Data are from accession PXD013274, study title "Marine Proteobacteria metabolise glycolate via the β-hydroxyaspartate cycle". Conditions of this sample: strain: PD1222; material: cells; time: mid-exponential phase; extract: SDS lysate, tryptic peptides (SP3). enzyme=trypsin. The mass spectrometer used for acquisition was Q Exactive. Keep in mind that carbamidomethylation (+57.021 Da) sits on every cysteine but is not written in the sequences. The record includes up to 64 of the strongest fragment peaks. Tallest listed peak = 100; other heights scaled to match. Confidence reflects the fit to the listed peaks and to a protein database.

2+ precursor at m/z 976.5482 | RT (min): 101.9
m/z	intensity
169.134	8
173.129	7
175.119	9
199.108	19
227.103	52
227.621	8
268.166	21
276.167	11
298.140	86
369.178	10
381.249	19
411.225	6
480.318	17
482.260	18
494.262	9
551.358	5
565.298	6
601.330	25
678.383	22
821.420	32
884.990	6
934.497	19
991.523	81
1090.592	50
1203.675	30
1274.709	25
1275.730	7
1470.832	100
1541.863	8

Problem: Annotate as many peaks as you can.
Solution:
- y1, 175.119
- int PE-CO, 199.108
- int PE, 227.103
- int APV, 268.166
- y2, 276.167
- int APE, 298.140
- int APEA, 369.178
- int PVAL, 381.249
- b4, 411.225
- int PVALV, 480.318
- b5, 482.260
- int PEAPV, 494.262
- int PEAPVA, 565.298
- y5, 601.330
- b7, 678.383
- y7, 821.420
- y8, 934.497
- y9, 991.523
- y10, 1090.592
- y11, 1203.675
- y12, 1274.709
- y14, 1470.832
- y15, 1541.863

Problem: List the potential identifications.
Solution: LAPEAPVALVGIGYPVETR (99%)

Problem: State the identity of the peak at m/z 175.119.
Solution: m/z 175.119 is assigned as y1, that is, the last residue (R), charge 1+.

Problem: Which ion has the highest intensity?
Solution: The peak at m/z 1470.832 is y14: the last 14 residues (PVALVGIGYPVETR), charge 1+.

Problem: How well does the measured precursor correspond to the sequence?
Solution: By calculation the m/z is 976.5462, which means an error of +2.0 ppm.